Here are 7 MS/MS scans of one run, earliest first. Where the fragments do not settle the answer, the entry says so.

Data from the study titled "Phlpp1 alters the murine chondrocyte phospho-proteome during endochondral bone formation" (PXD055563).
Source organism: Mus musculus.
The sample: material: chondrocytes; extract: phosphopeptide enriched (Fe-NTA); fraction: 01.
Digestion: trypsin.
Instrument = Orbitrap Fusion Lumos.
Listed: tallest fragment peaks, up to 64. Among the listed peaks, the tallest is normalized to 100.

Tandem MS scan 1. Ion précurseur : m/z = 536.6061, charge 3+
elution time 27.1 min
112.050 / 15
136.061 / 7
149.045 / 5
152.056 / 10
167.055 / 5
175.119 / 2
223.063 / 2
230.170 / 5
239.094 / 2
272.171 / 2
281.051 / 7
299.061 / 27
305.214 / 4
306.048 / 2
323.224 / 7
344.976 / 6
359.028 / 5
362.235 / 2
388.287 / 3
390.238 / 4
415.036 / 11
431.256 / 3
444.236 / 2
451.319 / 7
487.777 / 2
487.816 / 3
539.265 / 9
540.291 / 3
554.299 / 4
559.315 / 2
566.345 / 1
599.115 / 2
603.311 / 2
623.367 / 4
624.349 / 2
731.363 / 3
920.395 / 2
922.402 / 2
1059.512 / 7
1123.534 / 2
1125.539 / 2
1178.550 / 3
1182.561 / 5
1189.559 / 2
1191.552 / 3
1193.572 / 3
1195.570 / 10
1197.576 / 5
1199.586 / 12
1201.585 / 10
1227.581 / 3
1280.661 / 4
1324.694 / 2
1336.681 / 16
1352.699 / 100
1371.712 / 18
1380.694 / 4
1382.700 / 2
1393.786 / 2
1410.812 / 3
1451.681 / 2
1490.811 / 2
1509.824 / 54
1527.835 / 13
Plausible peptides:
1. [TMTpro]-GS[Phospho]QGDRGDK[TMTpro] [probable]
Mods: a TMTpro tag on the N-terminus, phosphorylation on S2 and a TMTpro tag on K9 | Formula: C50[13C]14H109N16[15N]4O25P | Theoretical neutral mass: 1606.7961 Da | Source protein: Collagen, type IX, alpha 3 (Col9a3, A2ACT7) | Protein positions: 592-600 | Organism: Mus musculus | Neutral mass: 1606.796 Da
Ions assigned: 451.319 [y1 +K[TMTpro]], 566.345 [y2 +D], 623.367 [y3 +G], 390.238 [y4^2+ +R], 540.291 [y7^2+ +QGD], 362.235 [b1 +[TMTpro]-G], 431.256 [b2-H3PO4], 559.315 [b3-H3PO4], 731.363 [b5-H3PO4], 444.236 [b6-H3PO4^2+], 1059.512 [b8-H3PO4], 305.214 [tag ion]

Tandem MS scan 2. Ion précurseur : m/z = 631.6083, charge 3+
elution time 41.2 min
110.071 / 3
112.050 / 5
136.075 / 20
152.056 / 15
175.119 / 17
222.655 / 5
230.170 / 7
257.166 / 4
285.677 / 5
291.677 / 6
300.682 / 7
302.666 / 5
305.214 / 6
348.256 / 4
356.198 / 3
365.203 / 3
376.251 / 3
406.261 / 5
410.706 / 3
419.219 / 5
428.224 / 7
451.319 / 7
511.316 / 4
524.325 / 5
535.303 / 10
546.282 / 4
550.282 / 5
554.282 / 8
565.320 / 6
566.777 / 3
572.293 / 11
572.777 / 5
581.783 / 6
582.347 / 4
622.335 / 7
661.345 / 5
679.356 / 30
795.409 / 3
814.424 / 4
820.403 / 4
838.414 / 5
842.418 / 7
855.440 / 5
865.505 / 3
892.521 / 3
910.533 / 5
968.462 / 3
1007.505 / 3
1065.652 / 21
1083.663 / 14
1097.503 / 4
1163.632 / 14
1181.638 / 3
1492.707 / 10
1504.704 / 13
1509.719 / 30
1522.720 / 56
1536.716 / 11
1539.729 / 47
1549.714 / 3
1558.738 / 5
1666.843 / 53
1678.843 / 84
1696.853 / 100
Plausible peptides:
1. [TMTpro]-TESGYGS[Phospho]ESS[Phospho]LRR [probable]
2. [TMTpro]-TESGYGS[Phospho]ES[Phospho]SLRR [unlikely]
Mods: a TMTpro tag on the N-terminus, phosphorylation on S7 and phosphorylation on S10 | Formula: C65[13C]7H120N20[15N]2O33P2 | Theoretical neutral mass: 1891.8039 Da | Source protein: Ceramide transfer protein (Cert1, Q9EQG9) | Protein positions: 117-129 | Organism: Mus musculus | Neutral mass: 1891.803 Da
Ions assigned, assuming the first: 175.119 [y1 +R], 222.655 [y3^2+ +LR], 406.261 [b1 +[TMTpro]-T], 535.303 [b2 +E], 622.335 [b3 +S], 679.356 [b4 +G], 842.418 [b5 +Y], 257.166 [y4-H3PO4^2+], 300.682 [y5-H3PO4^2+], 365.203 [y6-H3PO4^2+], 661.345 [b4-H2O], 968.462 [b7-H3PO4], 1097.503 [b8-H3PO4], 814.424 [a5], 136.075 [immonium Y], 305.214 [tag ion]

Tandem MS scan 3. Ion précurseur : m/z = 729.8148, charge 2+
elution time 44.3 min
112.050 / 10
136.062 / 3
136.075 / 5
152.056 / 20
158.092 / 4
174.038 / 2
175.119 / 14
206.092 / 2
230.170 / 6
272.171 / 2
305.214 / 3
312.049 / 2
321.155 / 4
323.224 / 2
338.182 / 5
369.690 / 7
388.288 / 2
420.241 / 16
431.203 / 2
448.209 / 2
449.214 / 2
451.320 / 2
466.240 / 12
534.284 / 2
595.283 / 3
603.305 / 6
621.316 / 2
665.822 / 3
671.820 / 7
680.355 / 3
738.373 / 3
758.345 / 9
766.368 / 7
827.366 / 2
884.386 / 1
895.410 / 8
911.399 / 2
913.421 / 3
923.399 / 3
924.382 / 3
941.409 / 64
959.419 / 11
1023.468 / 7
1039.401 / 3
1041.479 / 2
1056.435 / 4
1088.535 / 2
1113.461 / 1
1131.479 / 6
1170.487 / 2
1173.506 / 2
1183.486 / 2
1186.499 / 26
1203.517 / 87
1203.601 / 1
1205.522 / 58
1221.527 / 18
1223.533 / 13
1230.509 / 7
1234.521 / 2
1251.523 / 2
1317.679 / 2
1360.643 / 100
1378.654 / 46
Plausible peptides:
1. [TMTpro]-DGGS[Phospho]YEQYR [confident]
Mods: a TMTpro tag on the N-terminus and phosphorylation on S4 | Formula: C53[13C]7H89N14[15N]2O24P | Theoretical neutral mass: 1457.6149 Da | Source protein: Extracellular sulfatase Sulf-2 (Sulf2, Q8CFG0) | Protein positions: 840-848 | Organism: Mus musculus | Neutral mass: 1457.615 Da
Ions assigned: 175.119 [y1 +R], 338.182 [y2 +Y], 466.240 [y3 +Q], 595.283 [y4 +E], 758.345 [y5 +Y], 420.241 [b1 +[TMTpro]-D], 534.284 [b3 +GG], 158.092 [y1-NH3], 321.155 [y2-NH3], 449.214 [y3-NH3], 827.366 [y6-H3PO4], 884.386 [y7-H3PO4], 941.409 [y8-H3PO4], 603.305 [b4-H3PO4], 766.368 [b5-H3PO4], 895.410 [b6-H3PO4], 1023.468 [b7-H3PO4], 136.075 [immonium Y], 305.214 [tag ion]

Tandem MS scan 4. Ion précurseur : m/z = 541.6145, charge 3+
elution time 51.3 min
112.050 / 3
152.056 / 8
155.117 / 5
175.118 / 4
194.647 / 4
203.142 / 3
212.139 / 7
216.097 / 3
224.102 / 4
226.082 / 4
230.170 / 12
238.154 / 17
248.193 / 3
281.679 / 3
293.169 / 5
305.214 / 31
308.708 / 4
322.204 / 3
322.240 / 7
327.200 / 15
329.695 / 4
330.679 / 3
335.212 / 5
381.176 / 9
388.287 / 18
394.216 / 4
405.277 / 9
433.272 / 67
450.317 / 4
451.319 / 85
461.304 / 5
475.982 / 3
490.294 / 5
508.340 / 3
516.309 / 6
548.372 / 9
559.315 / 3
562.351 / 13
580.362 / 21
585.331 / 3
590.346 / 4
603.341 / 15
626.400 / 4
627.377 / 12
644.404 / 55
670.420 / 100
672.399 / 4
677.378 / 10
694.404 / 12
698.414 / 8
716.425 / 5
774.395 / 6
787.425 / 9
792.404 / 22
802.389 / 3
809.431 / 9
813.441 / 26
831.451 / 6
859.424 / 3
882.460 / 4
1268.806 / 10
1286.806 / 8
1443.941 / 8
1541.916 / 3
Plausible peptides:
1. [TMTpro]-QT[Phospho]SLDNEK[TMTpro] [possible]
2. [TMTpro]-QTS[Phospho]LDNEK[TMTpro] [possible]
Source protein: Protein bicaudal D homolog 2 (Bicd2, Q921C5) | Protein positions: 409-416 | Organism: Mus musculus | Neutral mass: 1621.822 Da
Ions assigned, assuming the first: 451.319 [y1 +K[TMTpro]], 580.362 [y2 +E], 694.404 [y3 +N], 809.431 [y4 +D], 433.272 [b1 +[TMTpro]-Q], 562.351 [y2-H2O], 281.679 [y2-H2O^2+], 677.378 [y3-NH3], 792.404 [y4-NH3], 516.309 [b2-H3PO4], 603.341 [b3-H3PO4], 716.425 [b4-H3PO4], 831.451 [b5-H3PO4], 405.277 [a1], 305.214 [tag ion]

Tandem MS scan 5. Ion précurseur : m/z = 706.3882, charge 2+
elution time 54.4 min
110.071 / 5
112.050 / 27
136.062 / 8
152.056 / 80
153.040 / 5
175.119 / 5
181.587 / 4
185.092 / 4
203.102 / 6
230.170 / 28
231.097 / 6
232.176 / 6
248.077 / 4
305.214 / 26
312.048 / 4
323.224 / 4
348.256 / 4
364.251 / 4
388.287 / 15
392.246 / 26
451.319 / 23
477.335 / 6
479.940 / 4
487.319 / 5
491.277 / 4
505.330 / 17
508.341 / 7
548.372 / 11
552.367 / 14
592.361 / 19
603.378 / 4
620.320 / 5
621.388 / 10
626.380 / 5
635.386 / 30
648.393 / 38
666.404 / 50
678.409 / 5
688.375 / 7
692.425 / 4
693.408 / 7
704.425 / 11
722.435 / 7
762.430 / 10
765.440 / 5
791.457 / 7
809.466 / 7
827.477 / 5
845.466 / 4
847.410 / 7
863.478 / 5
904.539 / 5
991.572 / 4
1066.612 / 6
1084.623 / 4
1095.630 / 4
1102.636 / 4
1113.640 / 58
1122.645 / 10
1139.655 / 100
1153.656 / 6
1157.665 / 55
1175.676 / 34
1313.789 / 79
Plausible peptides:
1. [TMTpro]-SISTS[Phospho]TK[TMTpro] [confident]
Mods: a TMTpro tag on the N-terminus, phosphorylation on S5 and a TMTpro tag on K7 | Formula: C45[13C]14H105N10[15N]4O22P | Theoretical neutral mass: 1410.7617 Da | Source protein: DnaJ homolog subfamily B member 6 (Dnajb6, O54946) | Protein positions: 191-197 | Organism: Mus musculus | Neutral mass: 1410.762 Da
Ions assigned: 451.319 [y1 +K[TMTpro]], 552.367 [y2 +T], 392.246 [b1 +[TMTpro]-S], 505.330 [b2 +I], 592.361 [b3 +S], 693.408 [b4 +T], 621.388 [y3-H3PO4], 722.435 [y4-H3PO4], 809.466 [y5-H3PO4], 487.319 [b2-H2O], 762.430 [b5-H3PO4], 863.478 [b6-H3PO4], 364.251 [a1], 477.335 [a2], 305.214 [tag ion]

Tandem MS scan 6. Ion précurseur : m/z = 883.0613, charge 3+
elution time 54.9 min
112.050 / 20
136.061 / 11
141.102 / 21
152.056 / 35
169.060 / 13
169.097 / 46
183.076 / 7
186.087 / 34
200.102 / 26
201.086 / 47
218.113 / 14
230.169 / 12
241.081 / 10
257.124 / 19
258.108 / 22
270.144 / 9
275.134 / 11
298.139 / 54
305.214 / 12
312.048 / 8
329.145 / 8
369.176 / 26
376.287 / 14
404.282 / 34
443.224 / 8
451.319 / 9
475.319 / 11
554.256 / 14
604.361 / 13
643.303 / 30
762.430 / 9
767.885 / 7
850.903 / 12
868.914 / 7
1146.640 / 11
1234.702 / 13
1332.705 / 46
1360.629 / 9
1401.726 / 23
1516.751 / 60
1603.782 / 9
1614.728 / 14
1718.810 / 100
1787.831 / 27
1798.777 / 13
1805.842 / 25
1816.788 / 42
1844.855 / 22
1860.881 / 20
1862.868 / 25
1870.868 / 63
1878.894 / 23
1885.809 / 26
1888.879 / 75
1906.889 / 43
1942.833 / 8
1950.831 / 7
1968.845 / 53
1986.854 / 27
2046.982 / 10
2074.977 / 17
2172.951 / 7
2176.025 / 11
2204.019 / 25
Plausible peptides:
1. [TMTpro]-VAEGTVERADS[Phospho]DSDSTPAEAGQA [possible]
2. [TMTpro]-VAEGTVERADSDS[Phospho]DSTPAEAGQA [unlikely]
3. [TMTpro]-VAEGTVERADSDSDS[Phospho]TPAEAGQA [unlikely]
4. [TMTpro]-VAEGTVERADSDSDST[Phospho]PAEAGQA [unlikely]
Source protein: Zinc fingers and homeoboxes protein 2 (Zhx2, Q8C0C0) | Protein positions: 814-836 | Organism: Mus musculus | Neutral mass: 2646.162 Da
Ions assigned, assuming the first: 218.113 [y2 +QA], 275.134 [y3 +G], 643.303 [y7], 404.282 [b1 +[TMTpro]-V], 475.319 [b2 +A], 604.361 [b3 +E], 762.430 [b5 +GT], 1146.640 [b8 +VER], 1332.705 [b10 +AD], 1614.728 [b12 +S[Phospho]D], 1816.788 [b14 +SD], 2172.951 [b18], 200.102 [y2-H2O], 201.086 [y2-NH3], 257.124 [y3-H2O], 258.108 [y3-NH3], 329.145 [y4-NH3], 1401.726 [b11-H3PO4], 1516.751 [b12-H3PO4], 1603.782 [b13-H3PO4], 1718.810 [b14-H3PO4], 1798.777 [b14-H2O], 1805.842 [b15-H3PO4], 1885.809 [b15-H2O], 1906.889 [b16-H3PO4], 1986.854 [b16-H2O], 2074.977 [b18-H3PO4], 2204.019 [b19-H3PO4], 376.287 [a1], 141.102 [internal-PA-CO], 169.097 [internal-PA], 186.087 [internal-GQ], 270.144 [internal-TPA], 298.139 [internal-PAE], 369.176 [internal-PAEA], 554.256 [internal-PAEAGQ], 305.214 [tag ion]

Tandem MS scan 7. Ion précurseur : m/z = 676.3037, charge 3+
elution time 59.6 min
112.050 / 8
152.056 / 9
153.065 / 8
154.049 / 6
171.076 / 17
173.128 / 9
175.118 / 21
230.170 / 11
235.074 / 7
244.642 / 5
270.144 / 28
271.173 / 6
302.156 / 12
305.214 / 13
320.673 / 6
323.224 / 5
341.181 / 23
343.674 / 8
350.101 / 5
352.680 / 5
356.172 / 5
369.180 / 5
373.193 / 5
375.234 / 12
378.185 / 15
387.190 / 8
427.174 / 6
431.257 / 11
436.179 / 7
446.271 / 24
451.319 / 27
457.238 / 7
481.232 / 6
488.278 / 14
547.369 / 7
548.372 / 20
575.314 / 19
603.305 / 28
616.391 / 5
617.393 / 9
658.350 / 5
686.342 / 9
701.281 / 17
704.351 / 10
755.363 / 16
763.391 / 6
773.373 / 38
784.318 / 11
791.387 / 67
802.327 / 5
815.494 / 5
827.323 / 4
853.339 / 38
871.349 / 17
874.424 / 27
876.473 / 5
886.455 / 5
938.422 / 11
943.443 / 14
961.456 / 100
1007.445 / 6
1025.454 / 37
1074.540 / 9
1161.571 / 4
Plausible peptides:
1. [TMTpro]-GS[Phospho]GDTSISM[Oxidation]DTEASIR [confident]
Mods: a TMTpro tag on the N-terminus, phosphorylation on S2 and oxidation on M9 | Formula: C71[13C]7H133N20[15N]2O36PS | Theoretical neutral mass: 2025.8887 Da | Source protein: Leucine-rich repeat flightless-interacting protein 1 (Lrrfip1, Q3UZ39) | Protein positions: 87-102 | Organism: Mus musculus | Neutral mass: 2025.889 Da
Ions assigned: 175.118 [y1 +R], 375.234 [y3 +SI], 446.271 [y4 +A], 575.314 [y5 +E], 791.387 [y7 +DT], 938.422 [y8 +M[Oxidation]], 1025.454 [y9 +S], 701.281 [b4], 802.327 [b5 +T], 271.173 [y2-NH3], 658.350 [y6-H2O], 773.373 [y7-H2O], 387.190 [y7-H2O^2+], 874.424 [y8-CH4SO], 961.456 [y9-CH4SO], 1007.445 [y9-H2O], 1074.540 [y10-CH4SO], 1161.571 [y11-CH4SO], 431.257 [b2-H3PO4], 488.278 [b3-H3PO4], 603.305 [b4-H3PO4], 704.351 [b5-H3PO4], 784.318 [b5-H2O], 871.349 [b6-H2O], 235.074 [internal-SM[Oxidation]], 350.101 [internal-SM[Oxidation]D], 305.214 [tag ion]